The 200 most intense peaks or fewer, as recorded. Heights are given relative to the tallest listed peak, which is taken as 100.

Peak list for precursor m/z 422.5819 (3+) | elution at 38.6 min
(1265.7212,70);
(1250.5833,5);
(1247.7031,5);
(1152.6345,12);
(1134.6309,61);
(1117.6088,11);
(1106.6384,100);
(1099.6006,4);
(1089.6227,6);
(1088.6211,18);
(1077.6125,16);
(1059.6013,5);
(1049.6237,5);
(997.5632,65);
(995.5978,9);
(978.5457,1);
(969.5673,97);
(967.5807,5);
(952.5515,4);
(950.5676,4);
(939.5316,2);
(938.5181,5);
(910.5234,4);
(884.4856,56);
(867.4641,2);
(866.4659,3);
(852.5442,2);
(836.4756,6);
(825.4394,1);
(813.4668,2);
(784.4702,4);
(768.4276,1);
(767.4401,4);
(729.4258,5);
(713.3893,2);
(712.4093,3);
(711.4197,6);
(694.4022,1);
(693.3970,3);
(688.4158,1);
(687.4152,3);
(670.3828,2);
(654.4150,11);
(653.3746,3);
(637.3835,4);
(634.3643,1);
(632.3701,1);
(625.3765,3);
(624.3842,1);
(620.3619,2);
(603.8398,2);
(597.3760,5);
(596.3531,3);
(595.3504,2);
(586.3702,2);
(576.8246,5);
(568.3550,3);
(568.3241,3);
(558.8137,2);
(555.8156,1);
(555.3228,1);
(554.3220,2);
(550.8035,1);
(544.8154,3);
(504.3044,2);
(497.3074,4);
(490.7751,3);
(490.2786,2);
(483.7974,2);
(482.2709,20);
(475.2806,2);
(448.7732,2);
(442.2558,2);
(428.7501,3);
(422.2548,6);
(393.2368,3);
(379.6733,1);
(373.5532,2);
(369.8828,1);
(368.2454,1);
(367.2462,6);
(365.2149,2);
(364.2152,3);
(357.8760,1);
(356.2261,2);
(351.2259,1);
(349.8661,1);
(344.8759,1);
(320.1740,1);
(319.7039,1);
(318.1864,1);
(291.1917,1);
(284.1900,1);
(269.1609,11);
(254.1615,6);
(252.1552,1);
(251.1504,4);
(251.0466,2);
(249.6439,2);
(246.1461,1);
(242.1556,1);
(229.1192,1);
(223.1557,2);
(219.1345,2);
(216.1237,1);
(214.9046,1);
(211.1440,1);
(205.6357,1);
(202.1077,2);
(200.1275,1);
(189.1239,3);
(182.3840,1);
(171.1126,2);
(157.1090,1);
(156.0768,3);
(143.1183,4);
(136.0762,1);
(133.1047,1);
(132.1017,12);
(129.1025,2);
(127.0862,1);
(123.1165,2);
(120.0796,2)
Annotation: y1 +I = 132.1017 | y2 +G = 189.1239 | y5 +RLQ = 586.3702 | y6 +T = 687.4152 | y7 +P = 784.4702 | b2 +RP = 254.1615 | b3 +L = 367.2462 | b4 +D = 482.2709 | b7 +PTR = 836.4756 | b8++ +L = 475.2806 | b9 +Q = 1077.6125 | b10 +G = 1134.6309 | y2-H2O = 171.1126 | y6-NH3 = 670.3828 | y7-NH3 = 767.4401 | b9-H2O = 1059.6013 | b10-NH3 = 1117.6088 | b10-H2O++ = 558.8137 | a9 = 1049.6237 | a10 = 1106.6384 | int. PTRLQ = 596.3531 | int. PTRLQG = 653.3746 | y1 M+1 = 133.1047 | y6 M+1 = 688.4158
First choice: RPLDPTRLQGI (confidence 0.99)
PTMs: none; Formula: C55H96N18O16; Calculated monoisotopic mass: 1264.7252 Da; Explained intensity: 33%; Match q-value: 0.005; Measured neutral mass: 1264.724 Da

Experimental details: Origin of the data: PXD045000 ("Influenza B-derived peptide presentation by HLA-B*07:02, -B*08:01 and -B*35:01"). The biological source of the sample is Homo sapiens. Recorded for this sample: strain: C1R.B*07:02; material: B-lymphoblastoid cells; genotype: transfected with HLA-B*07:02; treatment: uninfected; extract: HLA class I peptides immunopurified with W6/32 antibody; fraction: pool 7. Enzyme field: none; sample not digested. The instrument was Q Exactive.